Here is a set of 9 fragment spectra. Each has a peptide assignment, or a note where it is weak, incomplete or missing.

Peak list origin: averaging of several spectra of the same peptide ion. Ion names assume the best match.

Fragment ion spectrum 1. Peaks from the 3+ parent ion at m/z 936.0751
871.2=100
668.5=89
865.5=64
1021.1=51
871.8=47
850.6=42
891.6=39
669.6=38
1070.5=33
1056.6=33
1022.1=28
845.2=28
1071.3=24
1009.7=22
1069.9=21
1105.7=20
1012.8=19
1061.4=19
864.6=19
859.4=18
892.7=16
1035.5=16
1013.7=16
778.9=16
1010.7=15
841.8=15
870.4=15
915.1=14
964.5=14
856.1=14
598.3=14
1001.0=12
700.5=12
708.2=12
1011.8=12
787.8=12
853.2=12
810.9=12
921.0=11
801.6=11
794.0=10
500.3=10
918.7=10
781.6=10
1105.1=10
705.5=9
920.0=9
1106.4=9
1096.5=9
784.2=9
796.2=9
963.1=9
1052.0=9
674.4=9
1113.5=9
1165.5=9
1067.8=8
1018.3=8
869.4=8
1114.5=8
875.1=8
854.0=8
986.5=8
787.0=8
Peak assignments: 668.5 y6 | 1021.1 b18-H3PO4^2+ | 850.6 b15-H3PO4^2+ | 669.6 y6 M+1 | 1009.7 y9 | 1069.9 b18^2+ or b19-H3PO4^2+ | 778.9 y13^2+ | 1010.7 y9 M+1 | 841.8 b14^2+ | 964.5 b17-H3PO4^2+ | 598.3 b5 | 853.2 b8-H3PO4 | 781.6 y7 | 1105.1 y19^2+ | 784.2 b7 | 854.0 b8-H3PO4 M+1
Likeliest peptide: (+28.03)-TADS(+79.97)DGES(+79.97)GEIK(+28.03)FEDNNLPPLGEK(+28.03)
Confidence: 70%
Other candidates: (+28.03)-T(+79.97)ADSDGES(+79.97)GEIK(+28.03)FEDNNLPPLGEK(+28.03) 20%
The fragments leave the site open.

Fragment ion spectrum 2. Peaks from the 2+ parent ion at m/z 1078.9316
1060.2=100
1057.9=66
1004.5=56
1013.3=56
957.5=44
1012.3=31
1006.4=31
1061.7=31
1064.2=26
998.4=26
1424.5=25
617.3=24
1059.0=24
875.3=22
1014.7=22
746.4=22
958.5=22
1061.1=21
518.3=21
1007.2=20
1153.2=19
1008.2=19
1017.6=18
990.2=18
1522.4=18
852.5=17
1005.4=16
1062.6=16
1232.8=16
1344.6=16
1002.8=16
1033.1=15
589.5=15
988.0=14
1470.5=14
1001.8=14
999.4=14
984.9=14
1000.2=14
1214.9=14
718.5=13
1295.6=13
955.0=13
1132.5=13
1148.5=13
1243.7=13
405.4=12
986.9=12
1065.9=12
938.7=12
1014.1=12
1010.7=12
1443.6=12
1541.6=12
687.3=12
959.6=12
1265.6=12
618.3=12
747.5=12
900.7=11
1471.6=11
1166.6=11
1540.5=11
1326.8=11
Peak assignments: 1004.5 b8 | 1006.4 y16-H2O^2+ | 1061.7 b9 | 998.4 y8-H3PO4 | 617.3 b5 | 875.3 b7 | 746.4 b6 | 518.3 b4 | 1153.2 y9 | 1522.4 y12-H2O | 1005.4 b8 M+1 | 1062.6 b9 M+1 | 1470.5 b12 | 999.4 y8-H3PO4 M+1 | 718.5 a6 or y6-H3PO4 | 1243.7 b11-H3PO4 | 405.4 y3 or b3 | 1541.6 y13-H3PO4 | 687.3 y5 | 618.3 b5 M+1 | 747.5 b6 M+1 | 1471.6 b12 M+1 | 1540.5 y12
Likeliest peptide: (+28.03)-VYNLVEEEGS(+79.97)LES(+79.97)DDDK(+28.03)
Confidence: 99%
Other candidates: -
Mods: dimethylation on the N-terminus, phosphorylation on S10, phosphorylation on S13 and dimethylation on K17
Molecular formula: C85H135N19O42P2
Calculated monoisotopic mass: 2155.8487 Da
Explained intensity: 34%
Backbone bonds with an ion: 7 of 16
Order not fixed by the main ion series: V1-L4, S10-E12, S13-K17

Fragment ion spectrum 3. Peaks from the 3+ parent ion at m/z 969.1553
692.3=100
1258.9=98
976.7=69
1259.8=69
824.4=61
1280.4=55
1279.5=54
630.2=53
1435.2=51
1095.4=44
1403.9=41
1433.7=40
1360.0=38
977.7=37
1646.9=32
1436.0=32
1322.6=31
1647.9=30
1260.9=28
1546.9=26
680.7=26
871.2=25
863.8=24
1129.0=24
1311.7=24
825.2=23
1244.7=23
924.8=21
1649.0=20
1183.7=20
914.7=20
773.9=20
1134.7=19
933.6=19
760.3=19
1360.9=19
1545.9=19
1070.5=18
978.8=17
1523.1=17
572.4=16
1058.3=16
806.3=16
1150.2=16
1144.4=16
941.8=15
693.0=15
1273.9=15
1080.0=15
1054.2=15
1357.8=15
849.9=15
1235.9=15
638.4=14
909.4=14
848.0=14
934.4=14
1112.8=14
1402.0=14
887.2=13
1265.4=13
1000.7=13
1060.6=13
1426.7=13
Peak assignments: 692.3 b14^2+ | 1258.9 y12 | 976.7 y9 | 1259.8 y12 M+1 | 824.4 b16^2+ | 630.2 y12^2+ | 1360.0 y13 | 977.7 y9 M+1 | 1322.6 b26^2+ | 1546.9 b15 | 680.7 y13^2+ | 1244.7 b24^2+ | 1134.7 b22^2+ | 1360.9 y13 M+1 | 1523.1 y14 | 1235.9 b24-H2O^2+ | 638.4 y6 | 1000.7 b10
Likeliest peptide: M(+15.99)GK(+28.03)PDPSTAALAQAYTPGQPIQGYGVSR
Confidence: 90%
Other candidates: -
Mods: oxidation on M1 and dimethylation on K3
Molecular formula: C127H201N35O41S
Calculated monoisotopic mass: 2904.4440 Da
Explained intensity: 42%
Backbone bonds with an ion: 8 of 27
Protein: NADPH-dependent oxidoreductase 2-alkenal reductase (AER, Q39172)
Order not fixed by the main ion series: M1-A10, L11-A14, P17-Q19, P20-Q22, G23-Y24, G25-V26, S27-R28

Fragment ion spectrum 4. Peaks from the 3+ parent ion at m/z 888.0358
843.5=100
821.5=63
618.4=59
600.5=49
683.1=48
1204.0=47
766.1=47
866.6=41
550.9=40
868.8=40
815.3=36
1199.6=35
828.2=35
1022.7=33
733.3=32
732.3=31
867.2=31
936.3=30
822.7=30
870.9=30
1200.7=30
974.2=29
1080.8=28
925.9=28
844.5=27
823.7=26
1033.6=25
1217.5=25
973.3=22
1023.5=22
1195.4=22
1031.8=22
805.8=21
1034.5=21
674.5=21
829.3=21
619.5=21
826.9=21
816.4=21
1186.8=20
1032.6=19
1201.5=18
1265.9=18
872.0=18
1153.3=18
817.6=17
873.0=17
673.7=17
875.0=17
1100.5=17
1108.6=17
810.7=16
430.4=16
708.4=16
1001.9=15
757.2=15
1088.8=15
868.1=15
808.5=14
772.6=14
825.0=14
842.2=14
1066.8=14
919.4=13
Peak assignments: 618.4 y6 | 600.5 b10^2+ | 766.1 b13-H3PO4^2+ | 550.9 b9^2+ | 815.3 b13^2+ | 1199.6 b10 | 733.3 y7 | 732.3 y13^2+ | 1200.7 b10 M+1 | 1195.4 b22-H3PO4^2+ | 619.5 y6 M+1 | 673.7 b11^2+ | 1100.5 b9 | 430.4 y4 | 708.4 b12-H3PO4^2+ | 757.2 b12^2+ | 1066.8 b18^2+ | 919.4 y9
Likeliest peptide: (+28.03)-ETENPDK(+28.03)DDVFS(+79.97)DN(+0.98)EGDSTGPTK(+28.03)
Confidence: 98%
Other candidates: -
Mods: dimethylation on the N-terminus, dimethylation on K7, phosphorylation on S12, deamidation on N14 and dimethylation on K23
Molecular formula: C107H165N26O51P
Calculated monoisotopic mass: 2661.0855 Da
Explained intensity: 30%
Backbone bonds with an ion: 10 of 22
Protein: Phosphatidylinositol 3,4,5-trisphosphate 3-phosphatase and protein-tyrosine-phosphatase PTEN2A (PTEN2A, Q9LT75)
Order not fixed by the main ion series: E1-D9, E15-G16, G20-K23

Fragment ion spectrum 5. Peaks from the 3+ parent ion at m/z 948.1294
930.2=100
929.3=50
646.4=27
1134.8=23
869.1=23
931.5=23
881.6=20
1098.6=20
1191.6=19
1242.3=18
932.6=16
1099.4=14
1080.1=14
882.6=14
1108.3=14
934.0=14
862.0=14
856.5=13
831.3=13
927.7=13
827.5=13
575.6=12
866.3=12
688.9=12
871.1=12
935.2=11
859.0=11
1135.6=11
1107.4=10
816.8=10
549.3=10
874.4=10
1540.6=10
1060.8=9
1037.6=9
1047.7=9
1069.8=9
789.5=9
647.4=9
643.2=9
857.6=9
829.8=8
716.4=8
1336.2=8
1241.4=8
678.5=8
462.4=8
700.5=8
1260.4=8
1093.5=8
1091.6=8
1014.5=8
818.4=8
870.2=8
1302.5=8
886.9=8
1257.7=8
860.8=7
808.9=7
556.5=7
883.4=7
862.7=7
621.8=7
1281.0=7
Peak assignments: 929.3 b9-H2O | 646.4 y6 | 1134.8 b21^2+ | 831.3 y15^2+ | 827.5 b15^2+ | 575.6 y5 | 1107.4 y20^2+ | 1540.6 b14 | 647.4 y6 M+1 | 462.4 y4 | 700.5 b7 | 818.4 b15-H2O^2+ | 1302.5 y12
Likeliest peptide: (+42.01)-STVGELAC(+57.02)SYAVM(+15.99)ILEDEGIAITADK(+28.03)
Confidence: 90%
Other candidates: -
Mods: acetylation on the N-terminus, carbamidomethylation on C8, oxidation on M13 and dimethylation on K26
Molecular formula: C122H200N28O45S2
Calculated monoisotopic mass: 2841.3664 Da
Explained intensity: 23%
Backbone bonds with an ion: 8 of 25
Order not fixed by the main ion series: S1-L6, C8-A11, V12-I14, E16-I20, T23-K26

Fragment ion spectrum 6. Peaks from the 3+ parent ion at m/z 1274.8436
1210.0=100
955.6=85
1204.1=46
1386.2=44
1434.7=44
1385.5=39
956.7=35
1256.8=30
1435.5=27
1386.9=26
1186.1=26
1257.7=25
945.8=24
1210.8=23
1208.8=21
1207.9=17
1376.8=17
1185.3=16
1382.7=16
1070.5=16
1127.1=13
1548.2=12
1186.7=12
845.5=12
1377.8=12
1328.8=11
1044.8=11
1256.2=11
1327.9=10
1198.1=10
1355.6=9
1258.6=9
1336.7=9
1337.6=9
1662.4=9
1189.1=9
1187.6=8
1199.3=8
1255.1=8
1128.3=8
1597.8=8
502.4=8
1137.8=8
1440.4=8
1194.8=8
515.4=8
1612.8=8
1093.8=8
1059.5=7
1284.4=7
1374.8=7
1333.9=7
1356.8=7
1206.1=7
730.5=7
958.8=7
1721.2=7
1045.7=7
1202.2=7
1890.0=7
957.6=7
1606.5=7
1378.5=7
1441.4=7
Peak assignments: 955.6 y8 | 1204.1 y32-H3PO4^3+ | 1434.7 b25^2+ | 1385.5 b25-H3PO4^2+ | 956.7 y8 M+1 | 1256.8 y11 | 1257.7 y11 M+1 | 945.8 b17^2+ | 1382.7 y23^2+ | 1070.5 y9 | 845.5 b8 | 1044.8 b19-H3PO4^2+ | 1327.9 b24-H3PO4^2+ | 1355.6 y12 | 502.4 b5 | 1440.4 y24^2+ | 515.4 y4 | 1093.8 b19^2+ | 1059.5 b10 | 1284.4 b22^2+ | 1374.8 b13 | 1333.9 y23-H3PO4^2+ | 730.5 b7 | 1890.0 b17
Likeliest peptide: (+28.03)-SGITDVEDVDDAERDEDS(+79.97)ES(+79.97)DVGEDPEVDVNLK(+42.01)
Confidence: 98%
Other candidates: -
Mods: dimethylation on the N-terminus, phosphorylation on S18, phosphorylation on S20 and acetylation on K33
Molecular formula: C148H234N38O76P2
Calculated monoisotopic mass: 3821.5089 Da
Explained intensity: 45%
Backbone bonds with an ion: 13 of 32
Protein: Homeobox-DDT domain protein RLT2 (RLT2, Q9FFH1)
Order not fixed by the main ion series: S1-D5, V6-E7, D11-E13, R14-D17, S18-E19, S20-D21, G23-E24, P26-D29, V30-K33

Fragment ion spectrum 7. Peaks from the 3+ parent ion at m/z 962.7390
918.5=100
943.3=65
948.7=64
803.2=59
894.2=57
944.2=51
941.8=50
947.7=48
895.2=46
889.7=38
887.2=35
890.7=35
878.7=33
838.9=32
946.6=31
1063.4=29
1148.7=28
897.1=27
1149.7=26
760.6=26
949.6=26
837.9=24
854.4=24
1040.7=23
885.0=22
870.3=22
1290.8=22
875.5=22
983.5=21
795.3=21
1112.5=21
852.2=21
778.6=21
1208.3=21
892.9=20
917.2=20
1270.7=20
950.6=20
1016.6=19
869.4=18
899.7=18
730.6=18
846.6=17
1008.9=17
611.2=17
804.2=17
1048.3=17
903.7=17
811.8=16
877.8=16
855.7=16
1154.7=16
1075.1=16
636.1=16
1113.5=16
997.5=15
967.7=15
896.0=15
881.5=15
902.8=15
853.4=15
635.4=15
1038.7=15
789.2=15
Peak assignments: 878.7 y16-H3PO4^2+ | 838.9 b16-H3PO4^2+ | 946.6 b8 | 1148.7 b10 | 760.6 b6 | 854.4 y7 | 875.5 b7 | 983.5 y8 | 1112.5 y9 | 1270.7 y11 | 903.7 b17-H3PO4^2+ | 1113.5 y9 M+1
Likeliest peptide: (+28.03)-RSFLLDDASDGN(+0.98)ES(+79.97)GTEEDQSAFMK(+28.03)
Confidence: 45%
Other candidates: (+28.03)-RSFLLDDASDGN(+0.98)ESGT(+79.97)EEDQSAFMK(+28.03) 30%; (+28.03)-RSFLLDDASDGNES(+79.97)GTEEDQ(+0.98)SAFMK(+28.03) 5%
The fragments leave the site open.
Protein: AT-rich interactive domain-containing protein 3 (ARID3, Q940Y3)

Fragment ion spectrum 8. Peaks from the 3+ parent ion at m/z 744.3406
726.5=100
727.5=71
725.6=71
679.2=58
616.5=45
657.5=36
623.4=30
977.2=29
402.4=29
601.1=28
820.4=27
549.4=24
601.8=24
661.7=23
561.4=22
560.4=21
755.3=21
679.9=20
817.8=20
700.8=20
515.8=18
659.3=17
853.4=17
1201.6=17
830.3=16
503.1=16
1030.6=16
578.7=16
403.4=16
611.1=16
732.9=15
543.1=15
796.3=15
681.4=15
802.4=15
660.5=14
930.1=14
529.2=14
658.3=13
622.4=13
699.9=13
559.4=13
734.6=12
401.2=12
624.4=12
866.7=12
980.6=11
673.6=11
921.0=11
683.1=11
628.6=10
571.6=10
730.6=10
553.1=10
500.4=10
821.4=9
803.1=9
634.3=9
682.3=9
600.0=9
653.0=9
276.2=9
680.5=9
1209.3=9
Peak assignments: 616.5 b12^2+ | 657.5 y13-H3PO4^2+ or y12^2+ | 402.4 b3 or y4-H3PO4 | 820.4 b7 | 549.4 b4 | 755.3 y7-H3PO4 | 817.8 b16-H3PO4^2+ | 853.4 y7 | 1201.6 y11 | 1030.6 b9 | 796.3 y6 | 559.4 b10^2+ | 866.7 b16^2+ or y17-H3PO4^2+ | 628.6 b5-H2O | 500.4 y4 | 821.4 b7 M+1 | 276.2 y2
Likeliest peptide: (+28.03)-LFLFPSSPISGGFGS(+79.97)EGS(+79.97)TK(+28.03)
Confidence: 55%
Other candidates: (+28.03)-LFLFPSSPISGGFGS(+79.97)EGST(+79.97)K(+28.03) 15%; (+28.03)-LFLFPSSPISGGFGSEGS(+79.97)T(+79.97)K(+28.03) 15%; (+28.03)-LFLFPSSPIS(+79.97)GGFGSEGS(+79.97)TK(+28.03) 5%
The fragments leave the site open.

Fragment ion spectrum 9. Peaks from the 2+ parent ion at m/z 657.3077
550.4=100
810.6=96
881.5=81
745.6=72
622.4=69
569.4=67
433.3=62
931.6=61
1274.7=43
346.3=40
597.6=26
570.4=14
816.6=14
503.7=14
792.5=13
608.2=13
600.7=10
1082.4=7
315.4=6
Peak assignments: 810.6 b8 | 881.5 b9 | 745.6 y8 | 569.4 b6 | 433.3 y5 | 931.6 y10 | 346.3 y4 | 570.4 b6 M+1 | 816.6 y9 | 792.5 b8-H2O | 1082.4 b12
Likeliest peptide: E(-18.01)N(+0.98)GVDAQIASGGGR
Confidence: 99%
Other candidates: -
Mods: cyclisation to pyroglutamate on E1 and deamidation on N2
Molecular formula: C52H84N18O22
Calculated monoisotopic mass: 1312.6008 Da
Explained intensity: 65%
Backbone bonds with an ion: 7 of 13
Protein: 2,3-bisphosphoglycerate-independent phosphoglycerate mutase 1 (PGM1, O04499)
Order not fixed by the main ion series: E1-V4, Q7-I8, G13-R14

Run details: The origin of the sample is Arabidopsis thaliana. Spectra were acquired by CID fragmentation. Low-resolution MS/MS; allow 0.5 m/z on fragment masses.